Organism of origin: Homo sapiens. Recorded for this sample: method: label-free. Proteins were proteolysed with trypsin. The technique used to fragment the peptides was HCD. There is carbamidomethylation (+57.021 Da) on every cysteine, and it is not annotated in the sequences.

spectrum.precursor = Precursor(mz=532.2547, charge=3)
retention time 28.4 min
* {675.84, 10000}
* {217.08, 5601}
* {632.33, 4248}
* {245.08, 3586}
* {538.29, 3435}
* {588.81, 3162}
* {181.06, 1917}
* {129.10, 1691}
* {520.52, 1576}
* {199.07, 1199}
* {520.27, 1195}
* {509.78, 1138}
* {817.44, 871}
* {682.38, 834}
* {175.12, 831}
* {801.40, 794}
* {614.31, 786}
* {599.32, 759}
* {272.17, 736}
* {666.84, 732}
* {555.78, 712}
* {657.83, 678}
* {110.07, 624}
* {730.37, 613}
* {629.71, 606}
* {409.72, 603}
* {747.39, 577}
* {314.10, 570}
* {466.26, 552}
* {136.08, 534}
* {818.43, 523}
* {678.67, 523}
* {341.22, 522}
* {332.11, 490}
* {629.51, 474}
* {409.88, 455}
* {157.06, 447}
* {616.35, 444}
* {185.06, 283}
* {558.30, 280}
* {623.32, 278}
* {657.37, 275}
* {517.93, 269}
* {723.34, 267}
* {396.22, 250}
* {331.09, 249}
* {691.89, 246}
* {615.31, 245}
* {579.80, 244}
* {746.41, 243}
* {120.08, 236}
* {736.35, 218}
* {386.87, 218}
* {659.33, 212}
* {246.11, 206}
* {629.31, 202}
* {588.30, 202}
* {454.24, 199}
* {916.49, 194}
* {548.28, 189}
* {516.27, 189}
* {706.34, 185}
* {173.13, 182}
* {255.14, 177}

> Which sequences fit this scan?
DESSTGSLAMSTRPR 99%

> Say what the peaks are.
175.12 (y1), 217.08 (a2), 245.08 (b2), 246.11 (STG internal), 255.14 (y2-NH3), 272.17 (y2), 314.10 (b3-H2O), 332.11 (b3), 409.72 (y7 2+), 466.26 (y8 2+), 509.78 (y9 2+), 538.29 (y10 2+), 579.80 (y11-H2O 2+), 588.81 (y11 2+), 599.32 (y5-NH3), 616.35 (y5), 623.32 (y12-H2O 2+), 632.33 (y12 2+), 666.84 (y13-H2O 2+), 675.84 (y13 2+), 730.37 (y6-NH3), 747.39 (y6), 801.40 (y7-NH3), 818.43 (y7)

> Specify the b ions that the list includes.
b2 and b3.

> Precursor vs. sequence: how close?
Theoretical m/z 532.2545; mass error +0.4 ppm.

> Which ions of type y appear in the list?
y1, y2, y5, y6, y7, y8, y9, y10, y11, y12 and y13.

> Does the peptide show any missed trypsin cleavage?
None present.